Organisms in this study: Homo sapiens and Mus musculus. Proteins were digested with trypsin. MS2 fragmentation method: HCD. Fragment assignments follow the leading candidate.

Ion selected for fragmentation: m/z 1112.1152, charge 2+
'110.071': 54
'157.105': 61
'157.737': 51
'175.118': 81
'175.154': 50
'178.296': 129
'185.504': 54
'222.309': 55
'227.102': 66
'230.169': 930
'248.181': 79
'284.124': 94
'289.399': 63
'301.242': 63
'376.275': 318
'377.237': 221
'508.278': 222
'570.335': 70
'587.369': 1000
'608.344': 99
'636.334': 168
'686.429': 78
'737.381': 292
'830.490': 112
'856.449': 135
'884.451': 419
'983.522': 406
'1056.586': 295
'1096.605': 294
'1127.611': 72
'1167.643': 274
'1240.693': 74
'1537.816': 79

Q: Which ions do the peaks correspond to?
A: 376.275: y1 +K[TMT6plex], 587.369: y3 +PN, 686.429: y4 +V, 830.490: y6 +GS, 1056.586: y8 +PE, 1127.611: y9 +A, 1240.693: y10 +L, 377.237: b1 +[TMT6plex]-F, 508.278: b2 +M, 636.334: b3 +Q, 737.381: b4 +T, 884.451: b5 +F, 983.522: b6 +V, 1096.605: b7 +L, 1167.643: b8 +A, 570.335: y3-NH3, 608.344: a3, 227.102: internal-PE, 284.124: internal-PEG, 230.169: intact tag

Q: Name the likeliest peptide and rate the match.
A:
1) [TMT6plex]-FMQTFVLAPEGSVPNK[TMT6plex] (high)

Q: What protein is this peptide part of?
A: Ras GTPase-activating protein-binding protein 2 (G3BP2, Q9UN86, Homo sapiens), residues 108 to 123; it is shared, with other genes numbering 1.

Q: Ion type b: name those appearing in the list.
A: b1, b2, b3, b4, b5, b6, b7 and b8.

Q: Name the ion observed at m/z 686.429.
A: mz=686.429; ion=y4; description=the last 4 residues (VPNK), charge 1+